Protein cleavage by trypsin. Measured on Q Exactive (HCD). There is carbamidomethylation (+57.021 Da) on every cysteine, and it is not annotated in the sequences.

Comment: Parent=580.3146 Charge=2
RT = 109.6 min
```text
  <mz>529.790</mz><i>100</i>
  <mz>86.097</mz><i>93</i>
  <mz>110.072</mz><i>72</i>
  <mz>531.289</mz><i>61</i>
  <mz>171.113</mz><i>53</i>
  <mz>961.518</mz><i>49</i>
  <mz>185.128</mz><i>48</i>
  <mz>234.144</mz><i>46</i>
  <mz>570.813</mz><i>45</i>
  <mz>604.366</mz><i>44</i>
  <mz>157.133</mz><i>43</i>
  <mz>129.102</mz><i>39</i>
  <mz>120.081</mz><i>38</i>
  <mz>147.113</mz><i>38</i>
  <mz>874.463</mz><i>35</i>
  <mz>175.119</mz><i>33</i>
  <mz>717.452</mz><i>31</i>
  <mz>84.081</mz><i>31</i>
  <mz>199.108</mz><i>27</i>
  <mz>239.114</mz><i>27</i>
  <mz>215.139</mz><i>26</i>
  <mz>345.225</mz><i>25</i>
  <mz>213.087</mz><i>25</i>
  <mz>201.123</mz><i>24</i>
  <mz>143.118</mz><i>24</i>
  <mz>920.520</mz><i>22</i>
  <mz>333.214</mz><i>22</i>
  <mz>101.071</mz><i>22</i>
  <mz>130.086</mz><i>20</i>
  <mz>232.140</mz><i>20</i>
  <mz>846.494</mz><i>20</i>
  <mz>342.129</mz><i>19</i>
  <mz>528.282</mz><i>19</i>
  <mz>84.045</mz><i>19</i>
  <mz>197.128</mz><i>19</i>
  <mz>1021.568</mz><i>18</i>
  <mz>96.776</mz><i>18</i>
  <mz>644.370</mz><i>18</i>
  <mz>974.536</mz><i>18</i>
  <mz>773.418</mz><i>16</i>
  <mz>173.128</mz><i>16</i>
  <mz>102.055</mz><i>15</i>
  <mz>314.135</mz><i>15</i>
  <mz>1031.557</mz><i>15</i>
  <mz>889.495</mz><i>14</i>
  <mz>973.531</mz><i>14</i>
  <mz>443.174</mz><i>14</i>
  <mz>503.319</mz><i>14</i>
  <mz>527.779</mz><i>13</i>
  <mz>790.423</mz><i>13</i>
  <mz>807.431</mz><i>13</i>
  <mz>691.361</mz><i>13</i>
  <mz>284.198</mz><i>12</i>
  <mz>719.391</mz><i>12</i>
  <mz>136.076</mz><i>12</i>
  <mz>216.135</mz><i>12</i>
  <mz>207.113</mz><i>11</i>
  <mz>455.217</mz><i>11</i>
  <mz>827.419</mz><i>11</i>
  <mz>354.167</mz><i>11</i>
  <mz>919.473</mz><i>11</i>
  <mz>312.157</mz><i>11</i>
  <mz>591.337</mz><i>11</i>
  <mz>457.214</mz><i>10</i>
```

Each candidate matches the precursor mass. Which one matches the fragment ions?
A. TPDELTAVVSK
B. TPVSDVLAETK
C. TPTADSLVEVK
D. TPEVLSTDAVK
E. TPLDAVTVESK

Result: A, TPDELTAVVSK. b and y ion matches: 13 for A, 4 for B, 4 for C, 4 for D and 5 for E.

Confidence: very high, 99%
Peak labels:
m/z 84.045: imm. E-H2O
m/z 84.081: imm. K-NH3
m/z 86.097: imm. L/I
m/z 102.055: imm. E
m/z 129.102: y1-H2O
m/z 130.086: y1-NH3
m/z 147.113: y1
m/z 171.113: a2
m/z 199.108: b2
m/z 216.135: y2-H2O
m/z 234.144: y2
m/z 314.135: b3
m/z 333.214: y3
m/z 342.129: int(PDE)
m/z 443.174: b4
m/z 455.217: int(PDEL)
m/z 503.319: y5
m/z 529.790: y10++
m/z 604.366: y6
m/z 717.452: y7
m/z 827.419: b8
m/z 846.494: y8
m/z 961.518: y9